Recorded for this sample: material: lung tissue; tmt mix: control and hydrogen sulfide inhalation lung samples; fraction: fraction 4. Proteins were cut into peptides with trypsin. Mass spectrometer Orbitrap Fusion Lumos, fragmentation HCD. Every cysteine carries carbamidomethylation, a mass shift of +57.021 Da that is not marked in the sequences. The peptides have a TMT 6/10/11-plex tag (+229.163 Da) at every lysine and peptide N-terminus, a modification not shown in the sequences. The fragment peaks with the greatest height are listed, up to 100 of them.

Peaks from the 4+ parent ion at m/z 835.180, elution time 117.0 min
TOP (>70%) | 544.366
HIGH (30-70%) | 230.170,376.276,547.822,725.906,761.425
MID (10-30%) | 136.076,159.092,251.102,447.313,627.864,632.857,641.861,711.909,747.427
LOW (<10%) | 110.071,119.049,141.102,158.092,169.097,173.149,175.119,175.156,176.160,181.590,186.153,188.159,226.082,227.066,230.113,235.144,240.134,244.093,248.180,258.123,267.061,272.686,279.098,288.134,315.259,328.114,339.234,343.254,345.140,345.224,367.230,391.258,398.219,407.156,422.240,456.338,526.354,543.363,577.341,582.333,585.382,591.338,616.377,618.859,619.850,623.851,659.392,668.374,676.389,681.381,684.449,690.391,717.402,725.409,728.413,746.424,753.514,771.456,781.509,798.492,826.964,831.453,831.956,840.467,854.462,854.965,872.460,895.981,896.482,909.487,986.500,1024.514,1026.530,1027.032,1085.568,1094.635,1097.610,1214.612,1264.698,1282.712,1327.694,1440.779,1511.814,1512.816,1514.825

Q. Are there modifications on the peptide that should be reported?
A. The answer is no.

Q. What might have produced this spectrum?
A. HGKPTDSTPAAWTQDYVDYSDPAK - high, 99%

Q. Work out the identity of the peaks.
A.
- immonium H, 110.071
- immonium Y, 136.076
- PA-CO internal, 141.102
- immonium W, 159.092
- PA internal, 169.097
- TQ internal, 230.113
- whole tag, 230.170
- PAA internal, 240.134
- QD internal, 244.093
- YS internal, 251.102
- AW internal, 258.123
- y3²⁺, 272.686
- DY internal, 279.098
- WT internal, 288.134
- a1, 339.234
- TQD internal, 345.140
- b1, 367.230
- y1, 376.276
- b3²⁺, 391.258
- QDY internal, 407.156
- y2, 447.313
- y3-H2O, 526.354
- y3, 544.366
- b6²⁺, 547.822
- b7-H2O²⁺, 582.333
- b7²⁺, 591.338
- b8-H2O²⁺, 632.857
- b8²⁺, 641.861
- y4, 659.392
- b9-H2O²⁺, 681.381
- b9²⁺, 690.391
- b10²⁺, 725.906
- y5-H2O, 728.413
- y5, 746.424
- a3, 753.514
- b11²⁺, 761.425
- b3, 781.509
- b12²⁺, 854.462
- b12²⁺ iso1, 854.965
- b13-H2O²⁺, 895.981
- b13-NH3²⁺, 896.482
- y6, 909.487
- y7, 1024.514
- b15²⁺, 1026.530
- b15²⁺ iso1, 1027.032
- b6, 1094.635
- b8-H2O, 1264.698
- b8, 1282.712
Another precursor seems to contribute: LIEVNGQNVEGLR (2+), giving y1 175.119, y3 345.224, b2 456.338, b3 585.382, b4 684.449, b5 798.492, y8 872.460, y9 986.500, y10 1085.568, b8 1097.610, y11 1214.612, y12 1327.694